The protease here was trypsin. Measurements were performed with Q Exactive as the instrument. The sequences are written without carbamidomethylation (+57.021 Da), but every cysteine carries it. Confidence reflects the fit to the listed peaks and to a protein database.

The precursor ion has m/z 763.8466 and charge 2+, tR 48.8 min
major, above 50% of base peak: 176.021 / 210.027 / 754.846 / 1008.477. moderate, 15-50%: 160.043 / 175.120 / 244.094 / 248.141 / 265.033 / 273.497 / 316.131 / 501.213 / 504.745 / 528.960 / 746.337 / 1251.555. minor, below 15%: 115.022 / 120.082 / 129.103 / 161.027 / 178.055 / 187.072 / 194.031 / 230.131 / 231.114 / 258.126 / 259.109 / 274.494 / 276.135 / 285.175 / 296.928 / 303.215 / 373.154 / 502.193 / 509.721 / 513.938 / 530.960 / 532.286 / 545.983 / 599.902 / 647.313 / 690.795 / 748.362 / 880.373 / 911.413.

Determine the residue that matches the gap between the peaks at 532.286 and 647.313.
Spacing 115.027 -> aspartate (D), residue mass 115.027.

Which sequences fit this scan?
QFGGEPYTDNDRK
Est. probability: 99%

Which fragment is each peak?
* 1008.477 = y8
* 754.846 = precursor-H2O++
* 504.745 = y8++
* 1251.555 = y11
* 248.141 = a2
* 316.131 = b3-NH3
* 501.213 = b5-H2O
* 244.094 = int. GGE
* 303.215 = y2
* 748.362 = y6
* 259.109 = b2-NH3
* 690.795 = b12++
* 647.313 = y5
* 373.154 = b4-NH3
* 129.103 = y1-H2O
* 258.126 = b2-H2O
* 532.286 = y4
* 120.082 = immonium F
* 276.135 = b2
* 502.193 = b5-NH3
* 187.072 = int. GE

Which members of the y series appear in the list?
y2, y4, y5, y6, y8 and y11.

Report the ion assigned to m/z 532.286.
The annotation at m/z 532.286 is y4, which stands for the last 4 residues (NDRK), charge 1+.

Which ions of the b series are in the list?
b2 and b12.